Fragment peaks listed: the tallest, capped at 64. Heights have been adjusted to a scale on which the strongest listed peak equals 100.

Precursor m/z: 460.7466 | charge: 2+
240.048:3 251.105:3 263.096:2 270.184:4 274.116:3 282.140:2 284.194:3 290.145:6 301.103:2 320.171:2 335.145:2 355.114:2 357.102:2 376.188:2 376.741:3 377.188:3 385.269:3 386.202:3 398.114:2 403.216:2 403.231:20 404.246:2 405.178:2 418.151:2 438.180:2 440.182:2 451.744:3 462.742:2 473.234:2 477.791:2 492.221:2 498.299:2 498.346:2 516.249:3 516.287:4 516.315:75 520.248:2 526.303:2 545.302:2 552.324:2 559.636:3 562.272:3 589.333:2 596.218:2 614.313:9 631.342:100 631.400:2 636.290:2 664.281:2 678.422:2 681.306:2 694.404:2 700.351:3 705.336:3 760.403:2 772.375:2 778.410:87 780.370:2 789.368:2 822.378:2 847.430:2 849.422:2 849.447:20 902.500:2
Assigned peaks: 403.231: y3; 516.315: y4; 778.410: y6; 849.447: y7; 405.178: b4; 631.342: b6; 386.202: y3-NH3; 498.299: y4-H2O; 614.313: y5-NH3; 760.403: y6-H2O; 451.744: precursor-H2O^2; 376.188: FDL internal
Peptide call: AAFDLIDR (99%)
Modified residues: none
Molecular formula: C41H65N11O13
Monoisotopic mass: 919.4763 Da
Precursor mass error: +2.5 ppm
Bond coverage: 5 of 7
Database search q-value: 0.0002
Observed mass: 919.479 Da
Order not fixed by the main ion series: F3-D4, D7-R8

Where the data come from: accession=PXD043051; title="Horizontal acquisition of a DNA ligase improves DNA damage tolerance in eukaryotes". Taxonomy: Adineta vaga. Conditions of this sample: material: whole animal soluble protein extract. Protease for the digest: trypsin. MS instrument: timsTOF Pro.